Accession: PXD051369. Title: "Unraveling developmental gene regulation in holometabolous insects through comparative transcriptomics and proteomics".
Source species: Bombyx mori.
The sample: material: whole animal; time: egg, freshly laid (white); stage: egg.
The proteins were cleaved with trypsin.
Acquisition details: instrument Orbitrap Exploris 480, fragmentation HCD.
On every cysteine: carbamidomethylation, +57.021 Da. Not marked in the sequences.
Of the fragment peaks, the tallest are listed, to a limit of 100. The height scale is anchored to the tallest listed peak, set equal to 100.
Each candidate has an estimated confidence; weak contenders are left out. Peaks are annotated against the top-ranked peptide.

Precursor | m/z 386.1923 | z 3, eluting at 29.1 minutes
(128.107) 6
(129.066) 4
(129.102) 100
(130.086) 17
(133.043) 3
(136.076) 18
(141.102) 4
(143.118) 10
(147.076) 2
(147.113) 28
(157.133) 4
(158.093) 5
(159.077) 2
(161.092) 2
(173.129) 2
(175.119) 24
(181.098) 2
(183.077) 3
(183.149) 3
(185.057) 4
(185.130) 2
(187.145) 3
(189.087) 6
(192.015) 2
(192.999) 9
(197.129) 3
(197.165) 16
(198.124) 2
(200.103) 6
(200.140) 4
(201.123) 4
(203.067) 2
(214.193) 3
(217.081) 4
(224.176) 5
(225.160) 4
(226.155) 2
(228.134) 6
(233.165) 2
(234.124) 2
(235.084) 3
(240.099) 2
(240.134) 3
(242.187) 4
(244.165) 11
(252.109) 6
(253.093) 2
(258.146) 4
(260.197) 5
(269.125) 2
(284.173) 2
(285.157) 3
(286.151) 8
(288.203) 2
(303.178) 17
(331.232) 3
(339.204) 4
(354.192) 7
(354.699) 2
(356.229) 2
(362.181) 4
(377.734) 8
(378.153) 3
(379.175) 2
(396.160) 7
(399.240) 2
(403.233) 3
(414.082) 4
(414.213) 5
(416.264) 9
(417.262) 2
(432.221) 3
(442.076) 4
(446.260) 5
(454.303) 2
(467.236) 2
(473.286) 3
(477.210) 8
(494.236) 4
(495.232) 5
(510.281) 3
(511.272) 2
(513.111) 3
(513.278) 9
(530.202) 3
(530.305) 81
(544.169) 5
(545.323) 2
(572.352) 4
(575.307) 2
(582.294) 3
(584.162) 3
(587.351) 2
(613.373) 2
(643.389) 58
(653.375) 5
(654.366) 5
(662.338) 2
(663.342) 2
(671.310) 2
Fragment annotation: 147.113: y1 +K, 260.197: y2 +L, 331.232: y3 +A, 446.260: y4 +D, 575.307: y5 +E, 662.338: y6 +S, 252.109: b2 +NH, 396.160: b4 +SG, 495.232: b5 +V, 129.102: y1-H2O, 130.086: y1-NH3, 242.187: y2-H2O, 235.084: b2-NH3, 378.153: b4-H2O, 467.236: a5
Best hit: NHSGVSEDALK
Chance of being right: 90%
Formula: C47H77N15O19 | Error: +2.6 ppm | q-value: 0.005 | Measured neutral mass: 1155.555 Da